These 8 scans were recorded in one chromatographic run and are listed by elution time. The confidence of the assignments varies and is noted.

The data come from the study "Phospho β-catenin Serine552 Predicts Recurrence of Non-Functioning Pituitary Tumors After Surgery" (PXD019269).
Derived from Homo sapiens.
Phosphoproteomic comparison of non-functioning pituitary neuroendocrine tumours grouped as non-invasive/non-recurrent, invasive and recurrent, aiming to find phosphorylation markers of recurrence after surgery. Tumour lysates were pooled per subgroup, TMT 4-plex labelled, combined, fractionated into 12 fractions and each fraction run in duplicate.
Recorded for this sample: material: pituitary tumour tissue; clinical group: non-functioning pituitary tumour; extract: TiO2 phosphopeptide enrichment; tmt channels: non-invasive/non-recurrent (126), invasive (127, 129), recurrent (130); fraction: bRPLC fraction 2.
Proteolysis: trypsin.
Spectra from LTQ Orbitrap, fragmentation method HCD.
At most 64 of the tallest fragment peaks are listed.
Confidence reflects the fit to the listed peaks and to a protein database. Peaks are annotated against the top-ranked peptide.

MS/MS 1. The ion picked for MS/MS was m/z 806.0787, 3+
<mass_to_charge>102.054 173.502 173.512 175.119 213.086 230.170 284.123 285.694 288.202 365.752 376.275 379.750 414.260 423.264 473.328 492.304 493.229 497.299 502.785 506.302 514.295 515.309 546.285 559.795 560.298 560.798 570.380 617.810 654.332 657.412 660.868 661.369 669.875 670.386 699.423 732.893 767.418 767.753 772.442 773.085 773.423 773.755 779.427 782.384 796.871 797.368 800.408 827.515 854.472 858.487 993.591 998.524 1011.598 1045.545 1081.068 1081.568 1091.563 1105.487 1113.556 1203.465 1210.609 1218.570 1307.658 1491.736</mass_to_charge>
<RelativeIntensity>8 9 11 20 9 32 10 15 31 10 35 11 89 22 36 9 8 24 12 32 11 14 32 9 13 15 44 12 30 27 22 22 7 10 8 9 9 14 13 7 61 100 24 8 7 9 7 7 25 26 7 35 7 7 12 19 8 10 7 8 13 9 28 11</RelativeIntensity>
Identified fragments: [(102.054, "imm E"), (175.119, "y1+"), (213.086, "internal PD"), (230.170, "cleaved tag"), (288.202, "y2+"), (379.750, "b3++"), (414.260, "b4-H3PO4++"), (506.302, "b6-H3PO4++"), (514.295, "y4+"), (546.285, "b6-H2O++"), (654.332, "y13++"), (660.868, "b9-H3PO4++"), (661.369, "b9-H3PO4++ 13C"), (732.893, "b11-H3PO4++"), (773.423, "prec-H3PO4+++"), (773.755, "prec-H3PO4+++ 13C"), (800.408, "prec-NH3+++"), (827.515, "b4-H3PO4+"), (854.472, "y8+"), (998.524, "y10+"), (1011.598, "b6-H3PO4+"), (1091.563, "b6-H2O+"), (1113.556, "y11+"), (1210.609, "y12+"), (1307.658, "y13+"), (1491.736, "y15+")]
Rank 1: (+229.16)-GNK(+229.16)S(+79.97)PSPPDGSPAATPEIR
Confidence in the match: high
Alternative assignments: -

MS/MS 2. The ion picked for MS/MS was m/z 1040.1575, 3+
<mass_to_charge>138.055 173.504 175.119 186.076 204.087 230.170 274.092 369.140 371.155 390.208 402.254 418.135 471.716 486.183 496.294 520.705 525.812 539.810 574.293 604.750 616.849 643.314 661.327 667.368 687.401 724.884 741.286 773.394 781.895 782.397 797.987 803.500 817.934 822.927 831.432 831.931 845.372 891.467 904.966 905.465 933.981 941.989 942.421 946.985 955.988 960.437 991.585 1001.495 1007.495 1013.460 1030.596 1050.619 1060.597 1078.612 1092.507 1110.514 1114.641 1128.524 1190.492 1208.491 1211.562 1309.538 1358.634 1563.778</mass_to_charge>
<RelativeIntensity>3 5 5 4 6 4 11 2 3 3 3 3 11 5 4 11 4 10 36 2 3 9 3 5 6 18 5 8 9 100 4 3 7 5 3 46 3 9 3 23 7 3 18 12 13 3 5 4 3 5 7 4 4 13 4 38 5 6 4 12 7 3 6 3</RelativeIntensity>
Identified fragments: [(175.119, "y1+"), (230.170, "cleaved tag"), (371.155, "internal PGTD"), (390.208, "y3+"), (402.254, "b3++"), (471.716, "y9-H3PO4++"), (486.183, "internal PGTDD"), (496.294, "b5++"), (520.705, "y9++"), (539.810, "b6++"), (574.293, "y5+"), (604.750, "y11++"), (616.849, "b8++"), (643.314, "y6-H3PO4+"), (667.368, "b9++"), (724.884, "b10++"), (741.286, "y6+"), (773.394, "b11-H2O++"), (782.397, "b11++"), (803.500, "b3+"), (822.927, "b12-H2O++"), (831.931, "b12++"), (845.372, "y8-H3PO4+"), (905.465, "b13++"), (942.421, "y9-H3PO4+"), (946.985, "b14-H2O++"), (955.988, "b14++"), (991.585, "b5+"), (1007.495, "prec-H3PO4+++"), (1013.460, "y10-H3PO4+"), (1050.619, "a6+"), (1060.597, "b6-H2O+"), (1078.612, "b6+"), (1110.514, "y11-H3PO4+"), (1190.492, "y11-H2O+"), (1208.491, "y11+"), (1211.562, "y12-H3PO4+"), (1309.538, "y12+"), (1358.634, "y13-H3PO4+"), (1563.778, "b11+")]
Rank 1: (+229.16)-SK(+229.16)ETSSPGTDDVFTPAPSDS(+79.97)PSSQR
Confidence in the match: high
Alternative assignments: -

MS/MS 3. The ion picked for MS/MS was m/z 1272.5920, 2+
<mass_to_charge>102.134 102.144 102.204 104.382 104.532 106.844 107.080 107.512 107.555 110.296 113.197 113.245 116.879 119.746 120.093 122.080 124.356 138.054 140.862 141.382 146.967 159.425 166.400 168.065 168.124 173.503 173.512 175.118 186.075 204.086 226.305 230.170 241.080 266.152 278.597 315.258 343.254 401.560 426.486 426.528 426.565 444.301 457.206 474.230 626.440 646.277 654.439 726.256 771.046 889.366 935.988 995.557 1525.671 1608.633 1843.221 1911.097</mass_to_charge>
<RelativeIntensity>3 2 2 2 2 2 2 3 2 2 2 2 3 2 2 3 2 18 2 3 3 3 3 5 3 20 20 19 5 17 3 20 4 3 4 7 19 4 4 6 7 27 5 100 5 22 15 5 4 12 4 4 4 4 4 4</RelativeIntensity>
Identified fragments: [(175.118, "y1+"), (230.170, "cleaved tag"), (315.258, "a1+"), (343.254, "b1+"), (444.301, "b2+"), (457.206, "y4-NH3+"), (474.230, "y4+"), (626.440, "a4+"), (646.277, "y6+"), (654.439, "b4+"), (889.366, "y8+"), (995.557, "b7+")]
Rank 1: (+229.16)-LTPLPEDNSMNVDQDGDPSDR
Confidence in the match: high
Alternative assignments: -

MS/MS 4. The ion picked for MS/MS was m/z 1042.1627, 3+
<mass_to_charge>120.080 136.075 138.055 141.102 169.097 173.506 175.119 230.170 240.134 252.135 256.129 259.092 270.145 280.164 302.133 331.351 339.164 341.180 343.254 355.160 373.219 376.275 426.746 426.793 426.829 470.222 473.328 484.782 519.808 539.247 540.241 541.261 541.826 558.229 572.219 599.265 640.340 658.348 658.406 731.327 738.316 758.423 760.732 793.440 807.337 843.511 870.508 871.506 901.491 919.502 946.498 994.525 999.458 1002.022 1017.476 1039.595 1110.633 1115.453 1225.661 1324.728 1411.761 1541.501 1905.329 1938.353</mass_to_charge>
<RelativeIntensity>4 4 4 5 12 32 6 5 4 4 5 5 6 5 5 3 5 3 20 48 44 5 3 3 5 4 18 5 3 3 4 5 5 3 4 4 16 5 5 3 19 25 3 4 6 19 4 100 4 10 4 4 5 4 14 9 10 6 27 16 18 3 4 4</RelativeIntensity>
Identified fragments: [(141.102, "internal PA-CO"), (169.097, "internal PA"), (175.119, "y1+"), (230.170, "cleaved tag"), (240.134, "internal PAA"), (252.135, "internal PAT-H2O"), (256.129, "internal SPA"), (259.092, "internal EE"), (270.145, "internal PAT"), (302.133, "internal DVS"), (341.180, "internal PATA"), (343.254, "b1+"), (355.160, "internal PAAD"), (373.219, "y3+"), (470.222, "internal PATAE"), (541.261, "internal PAADVS"), (558.229, "y9++"), (599.265, "internal PATAEE"), (640.340, "y6-H3PO4+"), (738.316, "y6+"), (758.423, "b6+"), (807.337, "y7-H3PO4+"), (843.511, "a7+"), (871.506, "b7+"), (1017.476, "y9-H3PO4+"), (1039.595, "b9+"), (1110.633, "b10+"), (1115.453, "y9+"), (1225.661, "b11+"), (1324.728, "b12+"), (1411.761, "b13+")]
Rank 1: (+229.16)-LPSSSGLPAADVSPATAEEPLS(+79.97)PST(+79.97)PTR
Confidence in the match: moderate
Alternative assignments: (+229.16)-LPSSSGLPAADVSPATAEEPLS(+79.97)PS(+79.97)TPTR [very low]
The site of the modification is ambiguous.

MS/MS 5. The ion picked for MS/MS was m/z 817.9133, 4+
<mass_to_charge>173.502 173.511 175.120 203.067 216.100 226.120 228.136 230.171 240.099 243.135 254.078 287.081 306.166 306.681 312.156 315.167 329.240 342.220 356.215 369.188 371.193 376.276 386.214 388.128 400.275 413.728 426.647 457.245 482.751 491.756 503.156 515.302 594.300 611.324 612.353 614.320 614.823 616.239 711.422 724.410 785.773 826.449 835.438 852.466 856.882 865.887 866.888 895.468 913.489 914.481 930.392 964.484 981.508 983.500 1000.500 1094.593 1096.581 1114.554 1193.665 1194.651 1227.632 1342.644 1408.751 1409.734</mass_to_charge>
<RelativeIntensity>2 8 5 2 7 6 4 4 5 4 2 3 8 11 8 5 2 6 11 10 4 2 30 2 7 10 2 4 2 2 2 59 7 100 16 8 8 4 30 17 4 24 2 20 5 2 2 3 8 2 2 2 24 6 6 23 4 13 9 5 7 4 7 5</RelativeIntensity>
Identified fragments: [(175.120, "y1+"), (203.067, "internal DS"), (216.100, "internal SQ"), (226.120, "internal PQ"), (228.136, "internal NL"), (230.171, "cleaved tag"), (243.135, "internal IE"), (306.166, "y5++"), (312.156, "internal DPV"), (315.167, "internal SNL"), (329.240, "b1+"), (369.188, "y3-NH3+"), (371.193, "internal IEQ"), (386.214, "y3+"), (400.275, "b2+"), (515.302, "b3+"), (594.300, "y5-NH3+"), (611.324, "y5+"), (612.353, "b4+"), (711.422, "b5+"), (724.410, "y6+"), (826.449, "b6+"), (835.438, "y7-NH3+"), (852.466, "y7+"), (895.468, "b7-H2O+"), (913.489, "b7+"), (964.484, "y8-NH3+"), (981.508, "y8+"), (1094.593, "y9+"), (1114.554, "b9+"), (1193.665, "y10+"), (1227.632, "b10+"), (1408.751, "y12+")]
Rank 1: (+229.16)-VADPVDSSNLDTC(+57.02)GSISQVIEQLPQPNR
Confidence in the match: very high
Alternative assignments: -

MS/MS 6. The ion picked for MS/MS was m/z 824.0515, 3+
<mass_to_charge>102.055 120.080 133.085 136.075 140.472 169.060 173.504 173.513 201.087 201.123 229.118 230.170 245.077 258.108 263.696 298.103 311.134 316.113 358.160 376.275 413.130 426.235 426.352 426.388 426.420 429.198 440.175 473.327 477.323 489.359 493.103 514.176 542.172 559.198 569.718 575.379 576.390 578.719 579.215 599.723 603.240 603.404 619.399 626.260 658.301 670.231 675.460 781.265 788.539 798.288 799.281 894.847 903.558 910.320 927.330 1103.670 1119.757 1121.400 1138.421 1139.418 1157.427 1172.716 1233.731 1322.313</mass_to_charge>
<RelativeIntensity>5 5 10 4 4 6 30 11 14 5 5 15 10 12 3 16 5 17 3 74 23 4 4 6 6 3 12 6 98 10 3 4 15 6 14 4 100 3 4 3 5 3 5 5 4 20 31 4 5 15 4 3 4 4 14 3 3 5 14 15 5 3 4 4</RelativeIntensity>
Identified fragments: [(102.055, "imm E"), (169.060, "b2-H3PO4+"), (201.087, "internal AE"), (201.123, "internal VT"), (229.118, "internal DL"), (230.170, "cleaved tag"), (245.077, "internal ED"), (258.108, "internal EQ"), (298.103, "b3-H3PO4+"), (316.113, "internal AED"), (358.160, "internal EDL"), (376.275, "y1+"), (413.130, "b4-H3PO4+"), (429.198, "internal IAED"), (477.323, "y2+"), (542.172, "b5-H3PO4+"), (576.390, "y3+"), (670.231, "b6-H3PO4+"), (675.460, "y4+"), (788.539, "y5+"), (798.288, "b7-H3PO4+"), (927.330, "b8-H3PO4+")]
Rank 1: (+42.01)-S(+79.97)GEDEQQEQTIAEDLVVTK(+229.16)
Confidence in the match: very high
Alternative assignments: -

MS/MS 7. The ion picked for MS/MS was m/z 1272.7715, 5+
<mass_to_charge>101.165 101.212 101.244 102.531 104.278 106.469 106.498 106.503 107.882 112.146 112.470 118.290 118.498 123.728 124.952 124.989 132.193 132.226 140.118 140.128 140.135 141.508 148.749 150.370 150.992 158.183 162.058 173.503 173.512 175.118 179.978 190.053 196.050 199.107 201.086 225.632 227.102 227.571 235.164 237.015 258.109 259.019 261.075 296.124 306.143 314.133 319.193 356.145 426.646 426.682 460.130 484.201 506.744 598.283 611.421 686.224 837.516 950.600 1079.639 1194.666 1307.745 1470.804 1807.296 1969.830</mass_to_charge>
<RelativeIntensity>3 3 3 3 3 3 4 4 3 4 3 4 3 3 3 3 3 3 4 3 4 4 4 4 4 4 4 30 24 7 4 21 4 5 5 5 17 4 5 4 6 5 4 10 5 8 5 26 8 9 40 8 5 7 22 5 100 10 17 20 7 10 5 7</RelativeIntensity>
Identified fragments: no ion series assigned
Rank 1: not identified

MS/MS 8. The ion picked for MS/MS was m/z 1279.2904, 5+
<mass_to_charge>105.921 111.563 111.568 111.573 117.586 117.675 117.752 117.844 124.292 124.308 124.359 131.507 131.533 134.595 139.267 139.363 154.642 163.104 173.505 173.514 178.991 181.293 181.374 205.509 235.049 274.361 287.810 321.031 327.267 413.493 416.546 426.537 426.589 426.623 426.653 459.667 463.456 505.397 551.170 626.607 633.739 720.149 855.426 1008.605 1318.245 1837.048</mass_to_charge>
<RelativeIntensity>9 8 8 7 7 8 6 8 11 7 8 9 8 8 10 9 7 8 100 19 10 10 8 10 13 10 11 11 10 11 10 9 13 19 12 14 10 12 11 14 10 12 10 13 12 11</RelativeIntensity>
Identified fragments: no ion series assigned
Rank 1: none found